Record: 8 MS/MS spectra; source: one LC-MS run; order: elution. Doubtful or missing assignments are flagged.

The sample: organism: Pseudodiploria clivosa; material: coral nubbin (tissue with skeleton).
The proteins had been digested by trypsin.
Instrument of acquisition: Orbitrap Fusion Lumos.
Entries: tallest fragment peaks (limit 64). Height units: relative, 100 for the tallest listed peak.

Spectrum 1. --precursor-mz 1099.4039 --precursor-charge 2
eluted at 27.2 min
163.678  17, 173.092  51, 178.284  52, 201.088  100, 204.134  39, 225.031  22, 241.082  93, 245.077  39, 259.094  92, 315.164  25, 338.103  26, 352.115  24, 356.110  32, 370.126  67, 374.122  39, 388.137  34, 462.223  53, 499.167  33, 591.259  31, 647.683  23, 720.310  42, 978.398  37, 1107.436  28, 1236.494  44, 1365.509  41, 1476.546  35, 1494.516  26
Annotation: 204.134: y(2) +GK | 462.223: y(4) +EE | 591.259: y(5) +E | 720.310: y(6) +E | 978.398: y(8) +EE | 1107.436: y(9) +E | 1236.494: y(10) +E | 1365.509: y(11) +E | 201.088: b(2) +AE | 315.164: y(3)-H2O | 1476.546: y(12)-H2O | 173.092: a(2) | 241.082: internal EE-H2O | 245.077: internal ED | 259.094: internal EE | 356.110: internal EED-H2O | 370.126: internal EEE-H2O | 374.122: internal EED | 388.137: internal EEE
Candidate: AEEEDEEEEEEEEEEEGK at M+1 (confident)
Calculated mass: 2195.7874 Da
Cleavages seen: 9 of 17

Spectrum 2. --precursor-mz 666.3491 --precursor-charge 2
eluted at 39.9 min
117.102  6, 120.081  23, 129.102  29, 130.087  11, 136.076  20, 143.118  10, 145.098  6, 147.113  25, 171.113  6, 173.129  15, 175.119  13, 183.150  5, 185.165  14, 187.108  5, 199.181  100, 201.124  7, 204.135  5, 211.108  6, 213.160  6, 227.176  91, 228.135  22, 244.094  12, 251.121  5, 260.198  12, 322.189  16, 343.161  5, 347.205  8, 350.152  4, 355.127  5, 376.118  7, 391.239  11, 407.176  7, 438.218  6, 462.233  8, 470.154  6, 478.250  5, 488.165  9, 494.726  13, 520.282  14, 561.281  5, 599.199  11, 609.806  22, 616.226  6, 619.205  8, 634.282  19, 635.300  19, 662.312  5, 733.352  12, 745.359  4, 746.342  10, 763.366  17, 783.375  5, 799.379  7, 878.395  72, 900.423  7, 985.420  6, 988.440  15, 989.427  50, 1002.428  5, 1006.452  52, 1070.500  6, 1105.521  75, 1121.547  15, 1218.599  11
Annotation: 147.113: y(1) +K | 260.198: y(2) +L | 391.239: y(3) +M | 520.282: y(4) +E | 763.366: y(6) +QD | 878.395: y(7) +N[+0.9840] | 1006.452: y(8) +Q | 1105.521: y(9) +V | 1218.599: y(10) +L | 609.806: y(10)^2 | 227.176: b(2) +LL | 129.102: y(1)-H2O | 130.087: y(1)-NH3 | 745.359: y(6)-H2O | 746.342: y(6)-NH3 | 988.440: y(8)-H2O | 989.427: y(8)-NH3 | 494.726: y(8)-H2O^2 | 199.181: a(2) | 185.165: internal LV-CO | 213.160: internal LV | 228.135: internal VQ | 244.094: internal QN[+0.9840] | 343.161: internal VQN[+0.9840] | 376.118: internal DEM | 488.165: internal N[+0.9840]QDE
Candidate: LLVQN[+0.9840]QDEMLK (confident)
Calculated mass: 1330.6803 Da
Precursor error: +2.5 ppm
Cleavages seen: 9 of 10

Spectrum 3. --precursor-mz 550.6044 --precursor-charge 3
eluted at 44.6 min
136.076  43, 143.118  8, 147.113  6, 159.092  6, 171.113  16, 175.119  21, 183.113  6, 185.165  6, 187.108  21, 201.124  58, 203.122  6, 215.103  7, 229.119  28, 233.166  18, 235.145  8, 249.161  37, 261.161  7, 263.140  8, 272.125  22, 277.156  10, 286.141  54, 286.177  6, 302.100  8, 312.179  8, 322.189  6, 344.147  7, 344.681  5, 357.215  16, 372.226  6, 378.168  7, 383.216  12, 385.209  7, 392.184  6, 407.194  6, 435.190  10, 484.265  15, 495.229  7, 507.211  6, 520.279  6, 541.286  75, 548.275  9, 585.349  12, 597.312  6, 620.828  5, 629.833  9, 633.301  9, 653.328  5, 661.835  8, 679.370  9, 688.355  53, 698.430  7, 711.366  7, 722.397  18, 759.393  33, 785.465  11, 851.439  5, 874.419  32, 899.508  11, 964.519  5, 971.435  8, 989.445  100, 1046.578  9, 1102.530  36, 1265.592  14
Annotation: 175.119: y(1) +R | 312.179: y(2) +H | 383.216: y(3) +A | 484.265: y(4) +T | 541.286: y(5) +G | 688.355: y(6) +F | 344.681: y(6)^2 | 759.393: y(7) +A | 874.419: y(8) +D | 989.445: y(9) +N[+0.9840] | 495.229: y(9)^2 | 171.113: b(2) +LG | 286.141: b(3) +D | 971.435: y(9)-H2O | 143.118: a(2) | 187.108: internal VN[+0.9840]-CO | 201.124: internal DI-CO | 215.103: internal VN[+0.9840] | 229.119: internal DI | 235.145: internal YV-CO | 249.161: internal IY-CO | 263.140: internal YV | 277.156: internal IY | 302.100: internal N[+0.9840]DA | 378.168: internal YVN[+0.9840] | 392.184: internal DIY | 136.076: Y immonium
Candidate: LGDIYVN[+0.9840]DAFGTAHR (confident)
Calculated mass: 1648.7845 Da
Precursor error: +4.1 ppm
Cleavages seen: 11 of 14

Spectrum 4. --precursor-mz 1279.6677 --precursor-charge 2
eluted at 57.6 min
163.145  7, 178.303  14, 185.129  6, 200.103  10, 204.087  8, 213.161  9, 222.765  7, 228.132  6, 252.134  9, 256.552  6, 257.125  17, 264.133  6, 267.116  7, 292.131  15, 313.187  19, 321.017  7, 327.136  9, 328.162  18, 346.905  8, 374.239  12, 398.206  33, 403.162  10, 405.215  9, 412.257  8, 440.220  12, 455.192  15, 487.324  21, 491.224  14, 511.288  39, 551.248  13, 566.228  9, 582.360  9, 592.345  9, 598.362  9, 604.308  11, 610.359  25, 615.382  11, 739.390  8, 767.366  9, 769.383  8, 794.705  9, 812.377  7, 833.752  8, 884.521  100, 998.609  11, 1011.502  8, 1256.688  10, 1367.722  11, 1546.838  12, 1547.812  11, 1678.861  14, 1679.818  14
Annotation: 374.239: y(3) +VQK | 487.324: y(4) +L | 615.382: y(5) +Q | 884.521: y(8) +PTA | 185.129: b(2) +IA | 313.187: b(3) +Q | 604.308: b(5) +QY | 1011.502: b(8) +FLM[+15.9949] | 598.362: y(5)-NH3 | 328.162: internal AQQ | 398.206: internal PTAQ | 412.257: internal AQLV | 491.224: internal AQQY | 511.288: internal PTAQL | 610.359: internal PTAQLV
Candidate: IAQQYFLM[+15.9949]YQEEIPTAQLVQK at M+1 (probable)
Calculated mass: 2556.2934 Da
Cleavages seen: 8 of 20

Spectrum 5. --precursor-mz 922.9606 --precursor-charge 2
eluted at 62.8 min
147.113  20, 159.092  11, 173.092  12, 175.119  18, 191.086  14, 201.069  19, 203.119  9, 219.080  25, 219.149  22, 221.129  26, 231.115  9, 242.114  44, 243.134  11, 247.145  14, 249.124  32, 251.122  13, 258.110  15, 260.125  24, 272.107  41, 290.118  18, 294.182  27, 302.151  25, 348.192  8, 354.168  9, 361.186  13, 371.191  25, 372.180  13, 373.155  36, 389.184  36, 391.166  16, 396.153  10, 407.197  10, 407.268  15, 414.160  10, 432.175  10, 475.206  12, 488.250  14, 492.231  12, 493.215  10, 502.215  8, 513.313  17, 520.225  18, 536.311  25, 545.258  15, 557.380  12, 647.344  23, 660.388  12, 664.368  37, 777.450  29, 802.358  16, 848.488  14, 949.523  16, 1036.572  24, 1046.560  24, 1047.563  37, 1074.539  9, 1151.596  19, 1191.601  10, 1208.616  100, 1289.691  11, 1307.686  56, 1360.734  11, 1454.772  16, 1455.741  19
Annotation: 147.113: y(1) +K | 294.182: y(2) +F | 407.268: y(3) +L | 536.311: y(4) +E | 664.368: y(5) +Q | 777.450: y(6) +I | 848.488: y(7) +A | 1036.572: y(9) +ST | 1151.596: y(10) +N[+0.9840] | 1208.616: y(11) +G | 1307.686: y(12) +V | 1454.772: y(13) +F | 219.080: b(2) +MS | 290.118: b(3) +A | 391.166: b(4) +T | 647.344: y(5)-NH3 | 1191.601: y(11)-NH3 | 201.069: b(2)-H2O | 272.107: b(3)-H2O | 373.155: b(4)-H2O | 520.225: b(5)-H2O | 191.086: a(2) | 173.092: internal AT | 219.149: internal FV-CO | 221.129: internal TF-CO | 231.115: internal TF-H2O | 242.114: internal SAT-H2O | 243.134: internal EL | 247.145: internal FV | 249.124: internal TF | 258.110: internal QE | 260.125: internal SAT | 348.192: internal TFV | 371.191: internal IQE
Candidate: MSATFVGN[+0.9840]STAIQELFK (confident)
Calculated mass: 1843.9026 Da
Precursor error: +2.2 ppm
Cleavages seen: 14 of 16

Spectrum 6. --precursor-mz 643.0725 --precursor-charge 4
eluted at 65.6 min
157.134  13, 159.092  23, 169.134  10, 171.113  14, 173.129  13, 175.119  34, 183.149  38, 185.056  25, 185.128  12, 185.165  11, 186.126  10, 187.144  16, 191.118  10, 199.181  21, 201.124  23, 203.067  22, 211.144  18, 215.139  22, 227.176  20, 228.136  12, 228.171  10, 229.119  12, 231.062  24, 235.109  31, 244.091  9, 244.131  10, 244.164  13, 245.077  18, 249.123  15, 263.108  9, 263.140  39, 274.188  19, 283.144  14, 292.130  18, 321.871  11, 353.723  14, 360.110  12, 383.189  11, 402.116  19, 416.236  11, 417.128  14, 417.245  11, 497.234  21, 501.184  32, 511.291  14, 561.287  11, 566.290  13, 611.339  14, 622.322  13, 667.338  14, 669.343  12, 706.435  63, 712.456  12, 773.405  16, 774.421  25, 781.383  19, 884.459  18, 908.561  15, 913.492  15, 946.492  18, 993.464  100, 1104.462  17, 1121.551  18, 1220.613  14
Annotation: 175.119: y(1) +R | 274.188: y(2) +V | 566.290: y(4) +YE | 667.338: y(5) +T | 781.383: y(6) +N | 993.464: y(8) +PD | 497.234: y(8)^2 | 1121.551: y(9) +K | 561.287: y(9)^2 | 1220.613: y(10) +V | 774.421: y(13)^2 +TLI | 231.062: b(2) +DD | 360.110: b(3) +E | 1104.462: b(9)-H2O | 203.067: a(2)
Candidate: DDEFTHLYTLIVKPDNTYEVR at M+1 (confident)
Calculated mass: 2567.2544 Da
Cleavages seen: 11 of 20

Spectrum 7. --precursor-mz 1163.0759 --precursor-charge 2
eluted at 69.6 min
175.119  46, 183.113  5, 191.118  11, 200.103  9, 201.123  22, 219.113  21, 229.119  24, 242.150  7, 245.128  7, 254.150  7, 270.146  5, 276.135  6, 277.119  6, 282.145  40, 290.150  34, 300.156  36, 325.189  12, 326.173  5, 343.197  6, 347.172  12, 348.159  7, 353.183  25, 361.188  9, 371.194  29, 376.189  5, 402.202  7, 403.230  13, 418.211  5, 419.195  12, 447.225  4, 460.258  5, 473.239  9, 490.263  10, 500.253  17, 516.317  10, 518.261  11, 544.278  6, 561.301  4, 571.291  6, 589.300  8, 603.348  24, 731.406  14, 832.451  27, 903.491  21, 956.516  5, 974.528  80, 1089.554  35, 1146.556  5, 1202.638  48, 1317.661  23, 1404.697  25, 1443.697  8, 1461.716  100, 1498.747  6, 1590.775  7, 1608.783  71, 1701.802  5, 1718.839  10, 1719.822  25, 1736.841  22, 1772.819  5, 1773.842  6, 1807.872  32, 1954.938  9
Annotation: 175.119: y(1) +R | 290.150: y(2) +N[+0.9840] | 403.230: y(3) +L | 516.317: y(4) +L | 603.348: y(5) +S | 731.406: y(6) +Q | 832.451: y(7) +T | 903.491: y(8) +A | 974.528: y(9) +A | 1089.554: y(10) +D | 1202.638: y(11) +L | 1317.661: y(12) +D | 1404.697: y(13) +S | 1461.716: y(14) +G | 1608.783: y(15) +F | 1736.841: y(16) +Q | 1807.872: y(17) +A | 1954.938: y(18) +F | 229.119: b(2) +EV | 300.156: b(3) +A | 371.194: b(4) +A | 518.261: b(5) +F | 589.300: b(6) +A | 956.516: y(9)-H2O | 1443.697: y(14)-H2O | 1590.775: y(15)-H2O | 1718.839: y(16)-H2O | 1719.822: y(16)-NH3 | 282.145: b(3)-H2O | 353.183: b(4)-H2O | 500.253: b(5)-H2O | 571.291: b(6)-H2O | 201.123: a(2) | 343.197: a(4) | 490.263: a(5) | 561.301: a(6) | 191.118: internal AF-CO | 200.103: internal AQ | 219.113: internal AF | 242.150: internal VAA | 276.135: internal QF | 347.172: internal FAQ | 361.188: internal AAFA | 418.211: internal AFAQ
Candidate: EVAAFAQFGSDLDAATQSLLN[+0.9840]R (confident)
Calculated mass: 2324.1285 Da
Precursor error: +3.8 ppm
Cleavages seen: 20 of 21

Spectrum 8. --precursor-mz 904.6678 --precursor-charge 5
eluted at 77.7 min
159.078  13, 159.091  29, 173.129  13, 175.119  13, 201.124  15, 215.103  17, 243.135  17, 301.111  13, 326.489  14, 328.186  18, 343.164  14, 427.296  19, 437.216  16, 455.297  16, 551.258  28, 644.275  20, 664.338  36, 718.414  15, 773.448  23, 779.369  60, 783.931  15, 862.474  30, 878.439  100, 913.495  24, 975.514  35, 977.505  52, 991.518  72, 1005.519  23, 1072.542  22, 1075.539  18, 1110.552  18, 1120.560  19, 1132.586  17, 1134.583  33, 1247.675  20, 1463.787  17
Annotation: none
Candidate: not identified